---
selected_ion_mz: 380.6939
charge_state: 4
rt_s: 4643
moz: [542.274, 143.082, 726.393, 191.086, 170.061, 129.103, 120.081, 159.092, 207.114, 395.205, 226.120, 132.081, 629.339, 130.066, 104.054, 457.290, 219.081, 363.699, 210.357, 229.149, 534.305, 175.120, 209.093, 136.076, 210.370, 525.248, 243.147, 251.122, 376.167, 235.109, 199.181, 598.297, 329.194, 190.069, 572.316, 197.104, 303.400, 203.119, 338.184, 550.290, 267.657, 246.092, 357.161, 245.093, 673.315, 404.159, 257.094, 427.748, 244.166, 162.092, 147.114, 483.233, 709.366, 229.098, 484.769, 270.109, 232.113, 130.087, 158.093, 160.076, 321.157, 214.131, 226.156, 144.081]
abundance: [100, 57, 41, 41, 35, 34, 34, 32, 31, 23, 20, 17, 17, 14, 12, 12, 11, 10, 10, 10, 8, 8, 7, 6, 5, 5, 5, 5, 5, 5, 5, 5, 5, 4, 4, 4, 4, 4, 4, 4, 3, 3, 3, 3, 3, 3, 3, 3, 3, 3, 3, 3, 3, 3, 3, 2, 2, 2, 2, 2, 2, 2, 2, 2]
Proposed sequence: WSFMNKPGDGRPK
Confidence: 0.99
Runners-up: n/a
Mods: none | Theoretical neutral mass: 1518.7402 Da | Intensity explained: 32% | Order not shown by the fragments: W1-F3, G10-R11
Peak identities: 726.393: y7; 129.103: y1-H2O; 120.081: imm F; 159.092: imm W; 629.339: y6; 104.054: imm M; 457.290: y4; 363.699: y7^2; 229.149: y4^2; 572.316: y5; 550.290: y10^2; 427.748: y8^2; 244.166: y2; 147.114: y1; 483.233: internal PGDGR; 709.366: y7-NH3; 484.769: y9^2; 270.109: internal PGD; 130.087: y1-NH3; 226.156: y2-H2O

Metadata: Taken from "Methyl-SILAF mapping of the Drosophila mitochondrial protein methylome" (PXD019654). Taxonomy: Drosophila melanogaster. The protease used was trypsin. Fragmentation technique: HCD.